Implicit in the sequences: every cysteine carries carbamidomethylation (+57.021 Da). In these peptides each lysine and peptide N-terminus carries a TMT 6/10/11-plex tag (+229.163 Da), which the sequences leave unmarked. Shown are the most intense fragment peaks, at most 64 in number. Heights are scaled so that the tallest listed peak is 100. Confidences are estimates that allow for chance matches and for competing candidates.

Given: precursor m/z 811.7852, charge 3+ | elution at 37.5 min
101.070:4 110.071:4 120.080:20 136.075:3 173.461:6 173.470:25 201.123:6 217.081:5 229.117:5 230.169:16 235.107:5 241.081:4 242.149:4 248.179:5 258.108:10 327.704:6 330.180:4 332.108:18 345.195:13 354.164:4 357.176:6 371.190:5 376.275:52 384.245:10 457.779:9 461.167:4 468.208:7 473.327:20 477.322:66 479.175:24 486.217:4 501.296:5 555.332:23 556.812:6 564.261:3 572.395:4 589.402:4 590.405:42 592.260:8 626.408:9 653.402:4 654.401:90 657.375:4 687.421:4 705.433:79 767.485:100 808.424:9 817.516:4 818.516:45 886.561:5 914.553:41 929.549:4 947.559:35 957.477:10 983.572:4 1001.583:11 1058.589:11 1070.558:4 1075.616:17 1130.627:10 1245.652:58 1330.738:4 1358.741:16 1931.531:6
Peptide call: DPIVIFSEDLQELDLTK, high, 99%
Modified residues: only the fixed ones
Formula: C105[13C]8H183N21[15N]2O35
Error: -4.9 ppm
Backbone bonds with an ion: 15 of 16
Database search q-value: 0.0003
Taxon: Chaetomium thermophilum
Observed mass: 2432.334 Da
Labelled peaks: 101.070: immonium Q; 120.080: immonium F; 201.123: internal-DL-CO; 217.081: internal-SE; 229.117: internal-DL; 230.169: intact tag; 235.107: internal-FS; 242.149: internal-LQ; 258.108: internal-QE; 332.108: internal-SED; 345.195: b1; 357.176: internal-DLQ; 371.190: internal-LQE; 376.275: y1; 477.322: y2; 479.175: internal-FSED; 486.217: internal-EDLQ; 555.332: b3; 572.395: y3-H2O; 590.405: y3; 626.408: a4; 654.401: b4; 687.421: y4-H2O; 705.433: y4; 767.485: b5; 818.516: y5; 886.561: a6; 914.553: b6; 929.549: y6-H2O; 947.559: y6; 983.572: b7-H2O; 1001.583: b7; 1058.589: y7-NH3; 1075.616: y7; 1130.627: b8; 1245.652: b9; 1330.738: a10; 1358.741: b10

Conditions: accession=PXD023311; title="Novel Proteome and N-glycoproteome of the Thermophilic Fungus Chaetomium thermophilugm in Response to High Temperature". The sample derives from Thermochaetoides thermophila. Sample conditions: strain: CGMCC 3.17990; material: mycelium; medium: CCM medium; time: 3 days growth; temperature: 30, 50 and 55 °C mixed in one TMT set; fraction: 12. Peptides were produced with trypsin as the protease. The instrument in this experiment was Q Exactive Plus; ions were fragmented by HCD.